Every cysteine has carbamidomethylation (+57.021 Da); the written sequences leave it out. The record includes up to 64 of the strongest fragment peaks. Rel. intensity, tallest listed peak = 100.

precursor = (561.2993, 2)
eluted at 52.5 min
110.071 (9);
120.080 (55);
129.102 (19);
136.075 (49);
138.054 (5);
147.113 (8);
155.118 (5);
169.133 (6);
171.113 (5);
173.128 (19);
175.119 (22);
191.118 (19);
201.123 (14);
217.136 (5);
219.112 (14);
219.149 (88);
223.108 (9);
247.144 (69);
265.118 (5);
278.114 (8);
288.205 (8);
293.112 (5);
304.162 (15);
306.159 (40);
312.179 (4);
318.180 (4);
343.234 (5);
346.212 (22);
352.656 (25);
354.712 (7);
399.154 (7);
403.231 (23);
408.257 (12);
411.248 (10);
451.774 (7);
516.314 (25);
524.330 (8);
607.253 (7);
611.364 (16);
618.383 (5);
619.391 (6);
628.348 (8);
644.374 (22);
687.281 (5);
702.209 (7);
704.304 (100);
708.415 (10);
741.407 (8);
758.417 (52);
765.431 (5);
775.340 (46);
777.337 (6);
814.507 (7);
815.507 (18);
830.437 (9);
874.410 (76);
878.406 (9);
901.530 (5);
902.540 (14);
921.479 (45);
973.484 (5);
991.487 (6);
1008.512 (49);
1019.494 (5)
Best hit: LSYNQLVER
Probability: 0.99
Chemical formula: C49H80N14O16
Calculated monoisotopic mass: 1120.5877 Da
Precursor mass error: -3.2 ppm
Explained intensity: 28%
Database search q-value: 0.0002
Protein match: Ubiquitin carboxyl-terminal hydrolase MINDY-1 (MINDY1, Q8N5J2)
Organism: Homo sapiens
Measured neutral mass: 1120.584 Da
Residues whose order the peaks leave open: none
Assigned peaks:
175.119: y1
304.162: y2
403.231: y3
516.314: y4
644.374: y5
758.417: y6
921.479: y7
1008.512: y8
201.123: b2
991.487: y8-NH3
173.128: a2
136.075: Imm-Y
Probable second peptide in the scan: FVVAPGEDMR (2+), giving b2 247.144, y2 306.159, b3 346.212, y5 607.253, y6 704.304, y7 775.340, y8 874.410, y9 973.484

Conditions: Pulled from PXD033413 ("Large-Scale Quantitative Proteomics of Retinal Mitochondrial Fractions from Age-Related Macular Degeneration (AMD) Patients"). Sample origin: Homo sapiens. Recorded for this sample: material: retinal pigment epithelium, organelle-enriched fraction; clinical group: no AMD (Minnesota Grading System stage 1). The peptides result from digestion with trypsin. Analysis was carried out on Orbitrap Fusion Lumos.